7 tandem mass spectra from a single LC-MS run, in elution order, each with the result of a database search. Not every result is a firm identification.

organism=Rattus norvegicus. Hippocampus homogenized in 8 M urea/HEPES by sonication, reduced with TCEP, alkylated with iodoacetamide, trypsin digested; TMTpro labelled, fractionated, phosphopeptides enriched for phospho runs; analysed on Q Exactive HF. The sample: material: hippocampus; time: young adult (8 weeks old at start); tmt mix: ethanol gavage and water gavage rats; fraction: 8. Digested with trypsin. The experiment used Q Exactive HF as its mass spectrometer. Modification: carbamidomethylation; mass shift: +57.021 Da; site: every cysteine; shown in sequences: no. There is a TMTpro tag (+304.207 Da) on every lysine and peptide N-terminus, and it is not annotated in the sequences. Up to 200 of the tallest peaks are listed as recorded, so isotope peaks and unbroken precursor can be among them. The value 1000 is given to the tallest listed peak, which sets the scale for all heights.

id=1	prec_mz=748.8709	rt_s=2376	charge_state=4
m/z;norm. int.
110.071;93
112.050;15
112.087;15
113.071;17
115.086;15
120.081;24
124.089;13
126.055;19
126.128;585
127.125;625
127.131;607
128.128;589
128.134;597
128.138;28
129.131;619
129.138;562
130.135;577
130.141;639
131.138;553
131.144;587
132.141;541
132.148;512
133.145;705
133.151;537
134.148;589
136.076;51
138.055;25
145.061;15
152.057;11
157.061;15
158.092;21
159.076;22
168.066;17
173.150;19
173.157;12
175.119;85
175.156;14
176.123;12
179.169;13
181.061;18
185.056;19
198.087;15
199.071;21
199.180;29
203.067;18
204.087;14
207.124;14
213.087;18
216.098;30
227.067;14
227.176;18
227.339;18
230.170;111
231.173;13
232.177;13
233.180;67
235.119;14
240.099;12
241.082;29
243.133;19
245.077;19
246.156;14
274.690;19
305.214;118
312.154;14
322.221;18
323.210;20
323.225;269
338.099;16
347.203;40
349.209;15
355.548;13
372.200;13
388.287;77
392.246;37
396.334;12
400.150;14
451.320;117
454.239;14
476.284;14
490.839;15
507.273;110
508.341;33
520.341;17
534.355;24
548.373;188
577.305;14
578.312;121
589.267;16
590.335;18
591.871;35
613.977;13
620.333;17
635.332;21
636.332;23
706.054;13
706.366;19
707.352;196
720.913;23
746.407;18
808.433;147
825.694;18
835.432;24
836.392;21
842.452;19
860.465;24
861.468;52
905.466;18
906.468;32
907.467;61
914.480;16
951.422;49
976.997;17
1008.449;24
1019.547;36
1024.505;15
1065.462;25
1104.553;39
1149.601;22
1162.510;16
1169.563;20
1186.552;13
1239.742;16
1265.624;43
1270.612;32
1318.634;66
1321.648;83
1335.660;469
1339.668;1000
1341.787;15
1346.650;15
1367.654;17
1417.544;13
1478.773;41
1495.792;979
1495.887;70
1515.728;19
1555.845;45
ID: no confident match

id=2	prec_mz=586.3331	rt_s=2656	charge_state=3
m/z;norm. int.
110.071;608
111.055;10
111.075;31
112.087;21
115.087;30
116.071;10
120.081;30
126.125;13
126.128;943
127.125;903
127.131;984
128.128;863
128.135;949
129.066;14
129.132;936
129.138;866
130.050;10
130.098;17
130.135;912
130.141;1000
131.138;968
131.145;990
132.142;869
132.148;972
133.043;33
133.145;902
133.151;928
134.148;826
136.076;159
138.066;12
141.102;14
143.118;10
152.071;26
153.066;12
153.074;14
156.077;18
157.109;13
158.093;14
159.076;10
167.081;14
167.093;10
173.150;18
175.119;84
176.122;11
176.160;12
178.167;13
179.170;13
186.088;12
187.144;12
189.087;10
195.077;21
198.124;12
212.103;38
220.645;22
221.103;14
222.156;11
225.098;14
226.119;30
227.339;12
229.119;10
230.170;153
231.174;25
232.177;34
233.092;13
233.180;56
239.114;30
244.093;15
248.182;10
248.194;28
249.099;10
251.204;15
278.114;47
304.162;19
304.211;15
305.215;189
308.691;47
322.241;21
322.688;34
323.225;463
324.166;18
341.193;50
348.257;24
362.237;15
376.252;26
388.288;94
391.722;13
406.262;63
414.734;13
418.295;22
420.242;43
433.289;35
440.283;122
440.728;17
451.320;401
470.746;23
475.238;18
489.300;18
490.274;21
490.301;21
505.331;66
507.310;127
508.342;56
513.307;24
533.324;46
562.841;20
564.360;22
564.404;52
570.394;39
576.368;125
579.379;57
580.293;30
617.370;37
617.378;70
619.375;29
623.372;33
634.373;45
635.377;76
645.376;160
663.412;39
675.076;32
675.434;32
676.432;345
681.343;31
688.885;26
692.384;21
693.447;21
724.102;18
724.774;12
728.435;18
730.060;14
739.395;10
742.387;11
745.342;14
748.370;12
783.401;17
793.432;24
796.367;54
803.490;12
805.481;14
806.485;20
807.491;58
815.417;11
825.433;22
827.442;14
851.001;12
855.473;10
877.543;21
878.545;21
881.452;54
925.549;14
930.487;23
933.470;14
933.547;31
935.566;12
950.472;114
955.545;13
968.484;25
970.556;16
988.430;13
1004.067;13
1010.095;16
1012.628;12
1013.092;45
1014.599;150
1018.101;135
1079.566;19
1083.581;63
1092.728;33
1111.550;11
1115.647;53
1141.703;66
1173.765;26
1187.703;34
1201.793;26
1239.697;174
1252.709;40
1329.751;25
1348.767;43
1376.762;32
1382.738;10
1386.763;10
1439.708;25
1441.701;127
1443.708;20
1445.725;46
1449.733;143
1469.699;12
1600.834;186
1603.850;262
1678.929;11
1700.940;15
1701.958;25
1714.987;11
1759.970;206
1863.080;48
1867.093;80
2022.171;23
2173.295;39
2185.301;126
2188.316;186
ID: no peptide assigned

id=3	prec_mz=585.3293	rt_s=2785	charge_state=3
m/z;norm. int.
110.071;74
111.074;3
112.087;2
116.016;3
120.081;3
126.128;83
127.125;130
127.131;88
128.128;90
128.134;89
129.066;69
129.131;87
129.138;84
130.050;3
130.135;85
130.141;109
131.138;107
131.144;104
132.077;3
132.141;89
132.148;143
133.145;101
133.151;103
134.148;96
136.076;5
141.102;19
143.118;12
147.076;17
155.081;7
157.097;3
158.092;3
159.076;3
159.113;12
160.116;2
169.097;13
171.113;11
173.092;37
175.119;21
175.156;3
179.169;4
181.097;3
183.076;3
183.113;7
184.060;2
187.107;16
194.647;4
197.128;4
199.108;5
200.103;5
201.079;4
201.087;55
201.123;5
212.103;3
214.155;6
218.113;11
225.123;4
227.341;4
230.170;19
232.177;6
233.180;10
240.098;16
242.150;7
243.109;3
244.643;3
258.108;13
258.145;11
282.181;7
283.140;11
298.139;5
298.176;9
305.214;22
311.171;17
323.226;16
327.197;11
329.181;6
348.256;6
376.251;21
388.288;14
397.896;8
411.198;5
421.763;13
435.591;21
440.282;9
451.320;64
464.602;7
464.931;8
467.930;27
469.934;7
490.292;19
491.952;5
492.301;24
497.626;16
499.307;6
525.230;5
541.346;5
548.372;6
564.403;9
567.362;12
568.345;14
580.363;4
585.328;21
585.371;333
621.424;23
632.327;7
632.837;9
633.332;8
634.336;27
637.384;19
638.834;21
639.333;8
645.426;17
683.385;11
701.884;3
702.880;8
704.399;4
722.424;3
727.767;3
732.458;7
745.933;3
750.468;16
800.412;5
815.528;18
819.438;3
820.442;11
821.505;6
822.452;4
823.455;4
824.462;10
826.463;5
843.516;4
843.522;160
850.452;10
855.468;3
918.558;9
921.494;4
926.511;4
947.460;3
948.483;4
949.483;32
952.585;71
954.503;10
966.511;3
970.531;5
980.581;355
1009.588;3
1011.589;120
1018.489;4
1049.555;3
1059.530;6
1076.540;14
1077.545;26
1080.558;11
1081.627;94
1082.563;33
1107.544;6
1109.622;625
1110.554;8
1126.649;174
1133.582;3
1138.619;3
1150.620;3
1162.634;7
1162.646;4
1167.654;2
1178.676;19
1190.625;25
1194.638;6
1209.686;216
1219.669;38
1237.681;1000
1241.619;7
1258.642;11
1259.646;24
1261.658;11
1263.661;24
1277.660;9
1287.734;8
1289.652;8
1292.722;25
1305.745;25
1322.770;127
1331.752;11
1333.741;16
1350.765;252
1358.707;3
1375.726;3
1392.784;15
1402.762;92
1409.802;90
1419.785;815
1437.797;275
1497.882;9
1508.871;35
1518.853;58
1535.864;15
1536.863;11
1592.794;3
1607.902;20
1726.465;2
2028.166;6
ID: none found

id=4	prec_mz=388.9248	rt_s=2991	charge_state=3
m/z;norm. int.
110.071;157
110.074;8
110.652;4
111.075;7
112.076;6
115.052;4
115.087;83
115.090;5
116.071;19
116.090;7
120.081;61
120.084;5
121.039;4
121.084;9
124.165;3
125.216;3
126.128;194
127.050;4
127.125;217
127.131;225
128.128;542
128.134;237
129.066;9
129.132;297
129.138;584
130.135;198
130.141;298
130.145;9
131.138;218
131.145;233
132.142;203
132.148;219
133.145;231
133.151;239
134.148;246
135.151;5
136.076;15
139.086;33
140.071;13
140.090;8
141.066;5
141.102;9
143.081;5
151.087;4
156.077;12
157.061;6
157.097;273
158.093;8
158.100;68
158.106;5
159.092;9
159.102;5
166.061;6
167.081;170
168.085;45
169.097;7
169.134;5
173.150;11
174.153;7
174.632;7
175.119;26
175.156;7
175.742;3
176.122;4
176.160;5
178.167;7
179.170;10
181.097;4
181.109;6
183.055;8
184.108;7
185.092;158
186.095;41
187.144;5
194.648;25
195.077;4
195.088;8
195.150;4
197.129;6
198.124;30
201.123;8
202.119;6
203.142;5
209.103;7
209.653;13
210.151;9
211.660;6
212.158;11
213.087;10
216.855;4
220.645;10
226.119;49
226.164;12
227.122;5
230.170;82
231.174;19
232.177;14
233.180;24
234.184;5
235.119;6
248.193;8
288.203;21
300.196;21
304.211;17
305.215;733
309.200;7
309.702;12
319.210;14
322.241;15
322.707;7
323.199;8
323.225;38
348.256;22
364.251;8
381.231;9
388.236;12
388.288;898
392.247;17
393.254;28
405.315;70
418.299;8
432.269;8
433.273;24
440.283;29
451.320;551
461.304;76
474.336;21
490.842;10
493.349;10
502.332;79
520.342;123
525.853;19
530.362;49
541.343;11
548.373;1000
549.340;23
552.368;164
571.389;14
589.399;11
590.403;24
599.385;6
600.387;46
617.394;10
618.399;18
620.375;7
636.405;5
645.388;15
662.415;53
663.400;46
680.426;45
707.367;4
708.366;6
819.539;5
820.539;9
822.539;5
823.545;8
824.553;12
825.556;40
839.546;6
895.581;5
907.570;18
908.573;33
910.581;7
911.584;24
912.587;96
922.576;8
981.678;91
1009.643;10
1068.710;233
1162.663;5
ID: unassigned

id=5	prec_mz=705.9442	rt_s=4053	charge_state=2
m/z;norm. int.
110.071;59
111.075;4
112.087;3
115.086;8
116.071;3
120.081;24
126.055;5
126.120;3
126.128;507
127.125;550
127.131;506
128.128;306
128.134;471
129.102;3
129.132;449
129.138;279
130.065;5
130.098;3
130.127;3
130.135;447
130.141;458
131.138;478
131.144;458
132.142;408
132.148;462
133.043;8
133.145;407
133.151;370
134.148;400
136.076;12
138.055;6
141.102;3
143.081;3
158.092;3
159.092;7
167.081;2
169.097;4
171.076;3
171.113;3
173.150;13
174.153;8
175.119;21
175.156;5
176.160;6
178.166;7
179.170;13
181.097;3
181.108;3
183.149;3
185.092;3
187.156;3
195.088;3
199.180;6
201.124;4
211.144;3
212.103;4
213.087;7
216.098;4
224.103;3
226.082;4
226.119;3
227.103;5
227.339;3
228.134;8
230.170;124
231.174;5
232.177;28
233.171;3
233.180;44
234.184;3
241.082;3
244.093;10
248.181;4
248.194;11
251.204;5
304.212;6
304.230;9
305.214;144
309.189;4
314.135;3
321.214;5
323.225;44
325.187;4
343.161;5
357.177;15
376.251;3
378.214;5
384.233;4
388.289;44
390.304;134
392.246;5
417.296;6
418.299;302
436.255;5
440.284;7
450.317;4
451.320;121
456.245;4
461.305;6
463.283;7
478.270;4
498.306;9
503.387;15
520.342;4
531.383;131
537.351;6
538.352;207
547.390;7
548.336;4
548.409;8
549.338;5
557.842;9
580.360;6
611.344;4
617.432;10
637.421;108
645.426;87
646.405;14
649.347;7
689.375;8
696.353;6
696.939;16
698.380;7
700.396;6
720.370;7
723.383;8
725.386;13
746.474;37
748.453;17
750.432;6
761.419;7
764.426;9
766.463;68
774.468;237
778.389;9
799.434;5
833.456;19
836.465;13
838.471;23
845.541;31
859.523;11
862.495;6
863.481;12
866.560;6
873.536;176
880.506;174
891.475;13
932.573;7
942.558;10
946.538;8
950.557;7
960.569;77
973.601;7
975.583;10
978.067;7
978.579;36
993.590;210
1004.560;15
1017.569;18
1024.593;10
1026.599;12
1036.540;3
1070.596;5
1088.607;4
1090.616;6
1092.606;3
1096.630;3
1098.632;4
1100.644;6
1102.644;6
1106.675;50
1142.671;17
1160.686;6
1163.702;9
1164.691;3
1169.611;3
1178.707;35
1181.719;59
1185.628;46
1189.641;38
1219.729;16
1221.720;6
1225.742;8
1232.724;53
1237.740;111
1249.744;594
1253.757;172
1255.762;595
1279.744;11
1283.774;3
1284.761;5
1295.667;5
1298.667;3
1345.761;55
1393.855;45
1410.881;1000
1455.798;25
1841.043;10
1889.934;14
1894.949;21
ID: not identified

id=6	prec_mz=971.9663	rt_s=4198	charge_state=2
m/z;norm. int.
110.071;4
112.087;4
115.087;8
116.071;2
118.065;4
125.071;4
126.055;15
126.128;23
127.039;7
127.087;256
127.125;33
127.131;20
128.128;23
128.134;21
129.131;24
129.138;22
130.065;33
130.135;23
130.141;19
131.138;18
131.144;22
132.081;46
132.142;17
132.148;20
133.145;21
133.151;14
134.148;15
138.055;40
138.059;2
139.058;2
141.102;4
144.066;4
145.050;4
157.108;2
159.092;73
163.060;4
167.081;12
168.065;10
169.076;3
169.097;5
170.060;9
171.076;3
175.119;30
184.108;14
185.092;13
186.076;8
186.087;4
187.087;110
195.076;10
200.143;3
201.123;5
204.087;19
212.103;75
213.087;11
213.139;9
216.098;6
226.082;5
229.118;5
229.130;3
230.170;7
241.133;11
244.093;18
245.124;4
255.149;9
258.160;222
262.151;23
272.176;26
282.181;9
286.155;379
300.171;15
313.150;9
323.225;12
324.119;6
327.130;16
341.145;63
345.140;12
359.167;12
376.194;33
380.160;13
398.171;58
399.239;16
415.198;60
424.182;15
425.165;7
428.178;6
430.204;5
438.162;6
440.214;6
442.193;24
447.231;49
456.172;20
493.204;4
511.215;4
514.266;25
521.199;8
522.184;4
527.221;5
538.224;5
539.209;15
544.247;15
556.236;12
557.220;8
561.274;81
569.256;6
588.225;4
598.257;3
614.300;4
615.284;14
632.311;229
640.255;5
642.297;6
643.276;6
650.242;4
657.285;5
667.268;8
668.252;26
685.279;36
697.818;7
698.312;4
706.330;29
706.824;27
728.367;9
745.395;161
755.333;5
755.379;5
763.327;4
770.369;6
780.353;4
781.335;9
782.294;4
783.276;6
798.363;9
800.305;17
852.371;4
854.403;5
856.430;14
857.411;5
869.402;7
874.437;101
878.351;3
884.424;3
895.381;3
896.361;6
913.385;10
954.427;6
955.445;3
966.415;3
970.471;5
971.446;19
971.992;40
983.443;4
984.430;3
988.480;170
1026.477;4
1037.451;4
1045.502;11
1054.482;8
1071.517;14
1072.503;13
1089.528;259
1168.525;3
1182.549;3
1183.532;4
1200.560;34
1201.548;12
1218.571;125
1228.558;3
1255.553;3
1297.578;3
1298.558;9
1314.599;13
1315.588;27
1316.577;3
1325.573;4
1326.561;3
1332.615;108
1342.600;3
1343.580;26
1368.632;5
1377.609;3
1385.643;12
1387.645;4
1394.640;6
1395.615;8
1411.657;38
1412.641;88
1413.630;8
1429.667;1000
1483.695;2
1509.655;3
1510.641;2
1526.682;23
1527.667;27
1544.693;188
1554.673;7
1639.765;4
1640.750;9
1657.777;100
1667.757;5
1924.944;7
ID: unidentified

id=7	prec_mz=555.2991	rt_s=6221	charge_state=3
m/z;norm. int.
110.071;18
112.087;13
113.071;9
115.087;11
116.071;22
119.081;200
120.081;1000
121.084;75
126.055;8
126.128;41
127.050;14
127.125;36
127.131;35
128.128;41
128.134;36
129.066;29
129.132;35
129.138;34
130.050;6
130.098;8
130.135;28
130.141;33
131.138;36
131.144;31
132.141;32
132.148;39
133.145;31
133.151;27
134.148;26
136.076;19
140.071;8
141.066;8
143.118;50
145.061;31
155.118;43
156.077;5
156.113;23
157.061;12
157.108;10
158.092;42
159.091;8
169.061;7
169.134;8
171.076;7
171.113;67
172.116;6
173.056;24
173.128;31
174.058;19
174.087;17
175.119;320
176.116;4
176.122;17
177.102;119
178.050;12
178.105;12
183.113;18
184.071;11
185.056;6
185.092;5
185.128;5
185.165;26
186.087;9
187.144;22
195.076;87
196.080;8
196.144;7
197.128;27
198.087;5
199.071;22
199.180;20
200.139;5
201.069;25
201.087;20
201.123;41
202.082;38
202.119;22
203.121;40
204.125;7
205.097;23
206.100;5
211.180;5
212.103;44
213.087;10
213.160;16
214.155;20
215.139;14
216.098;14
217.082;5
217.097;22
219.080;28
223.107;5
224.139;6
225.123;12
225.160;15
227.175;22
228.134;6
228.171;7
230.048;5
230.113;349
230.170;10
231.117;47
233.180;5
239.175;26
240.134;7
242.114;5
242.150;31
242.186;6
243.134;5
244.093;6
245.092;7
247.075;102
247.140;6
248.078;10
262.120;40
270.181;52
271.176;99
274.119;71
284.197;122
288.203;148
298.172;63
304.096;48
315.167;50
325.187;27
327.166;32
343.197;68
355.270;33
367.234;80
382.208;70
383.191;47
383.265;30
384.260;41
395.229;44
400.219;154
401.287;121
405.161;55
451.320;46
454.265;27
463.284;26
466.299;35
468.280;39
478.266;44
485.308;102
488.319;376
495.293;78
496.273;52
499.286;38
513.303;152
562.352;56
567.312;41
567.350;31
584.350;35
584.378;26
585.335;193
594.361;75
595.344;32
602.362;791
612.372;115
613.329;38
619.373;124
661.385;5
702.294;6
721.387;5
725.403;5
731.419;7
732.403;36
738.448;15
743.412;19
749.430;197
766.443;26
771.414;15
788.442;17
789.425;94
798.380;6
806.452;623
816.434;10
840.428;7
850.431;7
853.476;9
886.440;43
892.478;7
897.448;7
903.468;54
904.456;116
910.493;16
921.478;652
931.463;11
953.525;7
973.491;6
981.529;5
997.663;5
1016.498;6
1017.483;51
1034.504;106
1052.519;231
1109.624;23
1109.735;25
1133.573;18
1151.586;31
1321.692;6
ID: none found